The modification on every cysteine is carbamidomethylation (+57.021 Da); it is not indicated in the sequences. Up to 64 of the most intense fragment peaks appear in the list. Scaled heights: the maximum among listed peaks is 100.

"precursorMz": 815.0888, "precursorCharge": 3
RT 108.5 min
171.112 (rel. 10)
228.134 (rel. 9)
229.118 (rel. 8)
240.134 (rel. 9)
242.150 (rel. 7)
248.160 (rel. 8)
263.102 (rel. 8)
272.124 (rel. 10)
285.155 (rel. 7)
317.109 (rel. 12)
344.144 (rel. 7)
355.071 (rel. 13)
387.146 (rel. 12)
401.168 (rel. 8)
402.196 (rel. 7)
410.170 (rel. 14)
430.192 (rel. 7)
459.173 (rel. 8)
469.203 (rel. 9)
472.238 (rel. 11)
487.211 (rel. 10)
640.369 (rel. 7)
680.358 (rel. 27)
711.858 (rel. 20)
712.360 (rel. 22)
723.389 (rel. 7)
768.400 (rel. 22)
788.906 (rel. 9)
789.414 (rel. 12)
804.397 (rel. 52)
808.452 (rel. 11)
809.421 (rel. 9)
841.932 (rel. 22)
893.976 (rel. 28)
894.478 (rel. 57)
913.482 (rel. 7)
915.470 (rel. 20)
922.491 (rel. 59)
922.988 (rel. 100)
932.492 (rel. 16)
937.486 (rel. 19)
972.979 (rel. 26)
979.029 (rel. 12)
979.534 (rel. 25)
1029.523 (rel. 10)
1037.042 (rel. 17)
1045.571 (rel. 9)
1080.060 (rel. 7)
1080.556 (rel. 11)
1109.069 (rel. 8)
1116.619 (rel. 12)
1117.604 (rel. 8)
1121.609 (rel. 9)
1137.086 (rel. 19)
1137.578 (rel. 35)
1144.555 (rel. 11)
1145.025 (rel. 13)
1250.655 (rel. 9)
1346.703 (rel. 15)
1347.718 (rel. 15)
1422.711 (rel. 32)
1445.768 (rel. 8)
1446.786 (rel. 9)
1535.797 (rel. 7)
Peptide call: GIGGSDLGPLMVTEALKPYASGGPR
P(correct): 99%
Elemental formula: C107H175N29O34S | Calculated mass: 2442.2577 Da | Error: -5.4 ppm | Share of listed intensity explained: 55% | Bond coverage: 14 of 24 | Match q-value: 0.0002 | Peptide ends: one end was not made by the enzyme | Order taken from the database: G1-I2, S5-D6, P9-L10, T13-E14, P18-S21, G22-R25
Fragment matches:
  922.988 y18++ isotope
  922.491 y18++
  894.478 y17++ isotope
  804.397 y8
  893.976 y17++
  979.534 y19++ isotope
  915.470 y9-NH3
  1137.086 y23++
  932.492 y9
  1347.718 y13 isotope
  1346.703 y13
  1116.619 y11
  979.029 y19++
  317.109 internal GGSD
  789.414 y15++ isotope
  1080.556 y21++ isotope
  171.112 b2
  1029.523 b21++
  487.211 b6
  809.421 prec-NH3+++
  788.906 y15++
  228.134 b3
  469.203 b6-H2O
  1045.571 y10
  1445.768 y14
  285.155 b4
  723.389 y14++
  913.482 y18-H2O++
  1080.060 y21++

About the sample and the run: The biological material was derived from Cricetulus griseus. Recorded for this sample: strain: CHO-K1 (monoclonal antibody producing); material: cells; medium: SFM-II; treatment: temperature shift to 31 °C. Digestion protease: trypsin. How were the spectra acquired? On Orbitrap Eclipse, using HCD.